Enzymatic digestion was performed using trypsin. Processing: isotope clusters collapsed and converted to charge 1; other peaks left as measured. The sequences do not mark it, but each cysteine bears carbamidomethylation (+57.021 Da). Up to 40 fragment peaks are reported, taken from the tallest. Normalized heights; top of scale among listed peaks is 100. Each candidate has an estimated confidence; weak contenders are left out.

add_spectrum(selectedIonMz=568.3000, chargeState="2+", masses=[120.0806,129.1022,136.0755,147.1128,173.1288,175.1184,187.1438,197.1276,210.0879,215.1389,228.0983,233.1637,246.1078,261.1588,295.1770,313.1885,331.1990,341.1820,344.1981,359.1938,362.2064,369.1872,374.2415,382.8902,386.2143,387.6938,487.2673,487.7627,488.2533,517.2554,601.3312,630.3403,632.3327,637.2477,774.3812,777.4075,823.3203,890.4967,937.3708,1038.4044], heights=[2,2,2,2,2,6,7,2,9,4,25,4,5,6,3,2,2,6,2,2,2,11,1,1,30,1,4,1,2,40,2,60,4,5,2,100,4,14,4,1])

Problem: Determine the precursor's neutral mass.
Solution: Applying (m/z − 1.00728) × 2 yields 1134.585 Da.

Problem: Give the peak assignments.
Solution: 175.1184 -> y1 +R | 386.2143 -> y3 +PN | 517.2554 -> y4 +M | 630.3403 -> y5 +L | 777.4075 -> y6 +F | 890.4967 -> y7 +L | 246.1078 -> b3 +GST | 359.1938 -> b4 +L | 369.1872 -> y3-NH3 | 487.2673 -> y8-H2O++ | 487.7627 -> y8-NH3++ | 228.0983 -> b3-H2O | 341.1820 -> b4-H2O | 488.2533 -> b5-H2O | 601.3312 -> b6-H2O | 331.1990 -> a4 | 187.1438 -> TL-CO internal | 197.1276 -> TL-H2O internal | 215.1389 -> TL internal | 233.1637 -> LF-CO internal | 261.1588 -> LF internal | 344.1981 -> TLF-H2O internal | 362.2064 -> TLF internal | 374.2415 -> LFL internal | 120.0806 -> imm F

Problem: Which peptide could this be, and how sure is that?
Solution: GSTLFLMPNR
Assignment confidence: 99%

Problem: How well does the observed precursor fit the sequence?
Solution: Since the calculated m/z is 568.3001, the error works out to -0.1 ppm.

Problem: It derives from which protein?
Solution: Eukaryotic peptide chain release factor GTP-binding subunit ERF3A isoform X1 (LOC113491975, A0A7E5V9S5, Trichoplusia ni), residues 483 to 492.